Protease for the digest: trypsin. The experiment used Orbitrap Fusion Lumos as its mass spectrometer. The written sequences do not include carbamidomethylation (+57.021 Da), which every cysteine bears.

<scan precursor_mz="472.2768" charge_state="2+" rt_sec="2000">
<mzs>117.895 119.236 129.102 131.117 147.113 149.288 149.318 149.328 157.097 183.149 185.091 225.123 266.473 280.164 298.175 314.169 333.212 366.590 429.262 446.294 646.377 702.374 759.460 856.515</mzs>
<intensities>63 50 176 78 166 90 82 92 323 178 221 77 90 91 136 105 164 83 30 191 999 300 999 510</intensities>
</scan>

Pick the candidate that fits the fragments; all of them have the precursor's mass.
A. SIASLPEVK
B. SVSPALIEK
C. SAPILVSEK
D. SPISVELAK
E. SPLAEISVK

E, peptide SPLAEISVK. Count the b and y ions that match: 2 for A, 2 for B, 2 for C, 6 for D and 8 for E.

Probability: 0.99
Peaks accounted for:
  129.102 y1-H2O
  147.113 y1
  157.097 a2
  185.091 b2
  280.164 b3-H2O
  298.175 b3
  314.169 int LAE
  333.212 y3
  446.294 y4
  646.377 y6
  759.460 y7
  856.515 y8